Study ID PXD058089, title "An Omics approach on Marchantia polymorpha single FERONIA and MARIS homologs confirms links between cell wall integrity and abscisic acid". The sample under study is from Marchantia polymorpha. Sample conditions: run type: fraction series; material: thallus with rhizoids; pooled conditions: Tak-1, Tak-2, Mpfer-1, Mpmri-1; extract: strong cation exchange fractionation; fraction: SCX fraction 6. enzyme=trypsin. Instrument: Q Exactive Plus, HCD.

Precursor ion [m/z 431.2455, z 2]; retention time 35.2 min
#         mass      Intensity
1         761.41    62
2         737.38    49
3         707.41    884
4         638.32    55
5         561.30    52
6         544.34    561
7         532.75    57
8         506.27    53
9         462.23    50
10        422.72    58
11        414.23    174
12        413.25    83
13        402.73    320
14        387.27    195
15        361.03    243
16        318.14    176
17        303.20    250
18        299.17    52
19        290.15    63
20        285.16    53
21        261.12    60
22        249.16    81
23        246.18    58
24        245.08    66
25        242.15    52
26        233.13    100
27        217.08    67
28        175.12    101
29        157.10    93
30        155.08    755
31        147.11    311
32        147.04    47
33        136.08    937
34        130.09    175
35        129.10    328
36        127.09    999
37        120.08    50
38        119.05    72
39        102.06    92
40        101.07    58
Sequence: GPYLQGVK
Confidence: 99%
PTMs: none; Monoisotopic mass: 860.4756 Da; Mass error: +1.0 ppm; Backbone bonds with an ion: 6 of 7; Protein match: aconitate hydratase (AXG93_1409s1050, A0A176WHX0); Residues: 1025-1032; Protein's organism: Marchantia polymorpha; Residues whose order the peaks leave open: L4-Q5
Matched peaks:
101.07 immonium Q
127.09 a2
129.10 y1-18
130.09 y1-17
136.08 immonium Y
147.11 y1
155.08 b2
157.10 int. GV
233.13 int. PY-28
242.15 int. LQ
246.18 y2
261.12 int. PY
285.16 int. QGV
290.15 a3
299.17 int. LQG
303.20 y3
318.14 b3
402.73 y7^2
413.25 y4-18
414.23 y4-17
462.23 int. YLQG
544.34 y5
707.41 y6